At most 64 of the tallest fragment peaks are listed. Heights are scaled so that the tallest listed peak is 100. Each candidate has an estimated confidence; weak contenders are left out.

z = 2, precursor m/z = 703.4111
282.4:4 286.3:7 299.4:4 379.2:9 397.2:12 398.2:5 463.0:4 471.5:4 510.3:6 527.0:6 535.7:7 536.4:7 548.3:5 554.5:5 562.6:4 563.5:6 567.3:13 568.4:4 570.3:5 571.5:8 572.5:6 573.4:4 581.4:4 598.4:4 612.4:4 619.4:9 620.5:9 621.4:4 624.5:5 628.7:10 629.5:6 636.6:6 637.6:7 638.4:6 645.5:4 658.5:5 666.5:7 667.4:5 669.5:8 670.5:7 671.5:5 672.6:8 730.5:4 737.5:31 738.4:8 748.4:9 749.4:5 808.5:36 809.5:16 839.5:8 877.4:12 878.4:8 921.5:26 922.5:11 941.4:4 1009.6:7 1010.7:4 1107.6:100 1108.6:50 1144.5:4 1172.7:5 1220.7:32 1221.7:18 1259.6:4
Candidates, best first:
* K(cam)IWLAGLGIYSK (confidence 50%)
* (cam)-KIWLAGLGIYSK (confidence 40%)
Localization is not certain.
Organism: Pseudomonas putida; Precursor neutral mass: 1404.808 Da
Peak assignments for the leading candidate:
* 379.2 = y3-H2O
* 397.2 = y3
* 510.3 = y4
* 554.5 = y10^2+
* 567.3 = y5
* 568.4 = y5 M+1
* 570.3 = a4
* 581.4 = b4-NH3
* 598.4 = b4
* 669.5 = b5
* 737.5 = y7
* 738.4 = y7 M+1
* 808.5 = y8
* 809.5 = y8 M+1
* 839.5 = b7
* 921.5 = y9
* 922.5 = y9 M+1
* 1009.6 = b9
* 1010.7 = b9 M+1
* 1107.6 = y10
* 1108.6 = y10 M+1
* 1172.7 = b10
* 1220.7 = y11
* 1221.7 = y11 M+1
* 1259.6 = b11

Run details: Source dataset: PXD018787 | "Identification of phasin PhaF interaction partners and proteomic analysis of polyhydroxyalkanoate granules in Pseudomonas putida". Source organism: Pseudomonas putida KT2440. Sample conditions: strain: KT2440; material: soluble cell lysate, Ni-Sepharose eluate; treatment: His6-PhaF bait pull-down; medium: M63 nitrogen-limited minimal medium with 15 mM sodium octanoate; time: 24 hours; extract: Ni-Sepharose affinity elution. The protein sample was treated with trypsin for digestion. Tandem mass spectra were obtained on LTQ Orbitrap Velos by means of CID fragmentation. The fragment scans are low resolution (about ±0.5 m/z).